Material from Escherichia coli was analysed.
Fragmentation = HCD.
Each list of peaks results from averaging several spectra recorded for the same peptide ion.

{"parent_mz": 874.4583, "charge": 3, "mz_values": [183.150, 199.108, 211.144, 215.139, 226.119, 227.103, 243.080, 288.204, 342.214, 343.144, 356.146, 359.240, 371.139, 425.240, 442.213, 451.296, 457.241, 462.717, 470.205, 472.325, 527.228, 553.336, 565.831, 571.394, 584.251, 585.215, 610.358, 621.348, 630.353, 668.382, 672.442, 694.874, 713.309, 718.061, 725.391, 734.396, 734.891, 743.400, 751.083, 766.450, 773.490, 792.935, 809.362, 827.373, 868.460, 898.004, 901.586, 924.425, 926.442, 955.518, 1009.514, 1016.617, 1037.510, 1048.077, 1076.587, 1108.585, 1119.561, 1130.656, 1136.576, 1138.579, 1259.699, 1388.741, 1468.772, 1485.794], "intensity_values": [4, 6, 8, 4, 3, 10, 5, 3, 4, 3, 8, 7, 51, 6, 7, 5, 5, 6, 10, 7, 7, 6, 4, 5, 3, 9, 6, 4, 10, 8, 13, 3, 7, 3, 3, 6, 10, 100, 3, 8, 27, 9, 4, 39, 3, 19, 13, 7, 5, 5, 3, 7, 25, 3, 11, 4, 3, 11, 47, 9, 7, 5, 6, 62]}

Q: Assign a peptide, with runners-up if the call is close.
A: {"Q[Gln->pyro-Glu]MQVGGKDPLVPEENDKTTVIALR": "99%"}

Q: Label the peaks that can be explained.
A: 288.204 = y2, 359.240 = y3, 472.325 = y4, 571.394 = y5, 672.442 = y6, 773.490 = y7, 901.586 = y8, 451.296 = y8^2, 1016.617 = y9, 1130.656 = y10, 565.831 = y10^2, 1259.699 = y11, 630.353 = y11^2, 1388.741 = y12, 694.874 = y12^2, 1485.794 = y13, 743.400 = y13^2, 792.935 = y14^2, 898.004 = y16^2, 955.518 = y17^2, 1048.077 = y19^2, 1076.587 = y20^2, 751.083 = y21^3, 243.080 = b2, 371.139 = b3, 470.205 = b4, 527.228 = b5, 584.251 = b6, 827.373 = b8, 924.425 = b9, 462.717 = b9^2, 1037.510 = b10, 1136.576 = b11, 342.214 = y3-NH3, 621.348 = y11-H2O^2, 1468.772 = y13-NH3, 734.396 = y13-H2O^2, 734.891 = y13-NH3^2, 809.362 = b8-H2O, 1119.561 = b11-NH3, 343.144 = a3, 442.213 = a4, 1009.514 = a10, 1108.585 = a11, 868.460 = parent-H2O^3, 183.150 = internal PL-CO, 199.108 = internal PE-CO, 211.144 = internal PL, 227.103 = internal PE, 356.146 = internal PEE, 425.240 = internal DPLV, 585.215 = internal PEEND, 713.309 = internal PEENDK